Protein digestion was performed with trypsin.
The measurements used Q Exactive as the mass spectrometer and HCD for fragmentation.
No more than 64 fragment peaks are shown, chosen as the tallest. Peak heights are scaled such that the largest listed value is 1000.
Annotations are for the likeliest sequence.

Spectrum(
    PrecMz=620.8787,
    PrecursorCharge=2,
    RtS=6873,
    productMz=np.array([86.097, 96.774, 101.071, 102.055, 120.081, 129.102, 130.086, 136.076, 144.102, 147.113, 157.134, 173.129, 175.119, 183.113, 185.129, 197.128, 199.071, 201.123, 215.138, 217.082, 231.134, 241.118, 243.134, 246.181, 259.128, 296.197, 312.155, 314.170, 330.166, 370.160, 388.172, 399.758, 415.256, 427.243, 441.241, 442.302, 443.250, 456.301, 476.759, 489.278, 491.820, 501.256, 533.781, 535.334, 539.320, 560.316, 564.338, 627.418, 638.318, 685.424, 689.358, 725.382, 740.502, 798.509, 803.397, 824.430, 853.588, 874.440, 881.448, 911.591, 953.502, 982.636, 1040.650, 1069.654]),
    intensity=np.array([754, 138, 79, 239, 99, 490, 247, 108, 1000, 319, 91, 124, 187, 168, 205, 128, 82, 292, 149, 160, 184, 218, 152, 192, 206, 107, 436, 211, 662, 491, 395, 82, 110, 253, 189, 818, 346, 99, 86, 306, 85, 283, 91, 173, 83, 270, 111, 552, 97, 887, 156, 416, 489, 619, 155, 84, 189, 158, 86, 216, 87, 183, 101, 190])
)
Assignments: 147.113: y1 | 246.181: y2 | 442.302: y4 | 685.424: y6 | 798.509: y7 | 399.758: y7++ | 911.591: y8 | 456.301: y8++ | 564.338: y10++ | 201.123: b2 | 330.166: b3 | 443.250: b4 | 129.102: y1-H2O | 130.086: y1-NH3 | 183.113: b2-H2O | 312.155: b3-H2O | 173.129: a2 | 415.256: a4 | 197.128: internal-PV | 199.071: internal-SE-H2O | 215.138: internal-EL-CO | 217.082: internal-SE | 243.134: internal-EL | 296.197: internal-PVV | 86.097: L/I immonium | 102.055: E immonium
Suggested sequence: LSELLGK[Carboxymethyl]PVVK
Match confidence: about even, 60%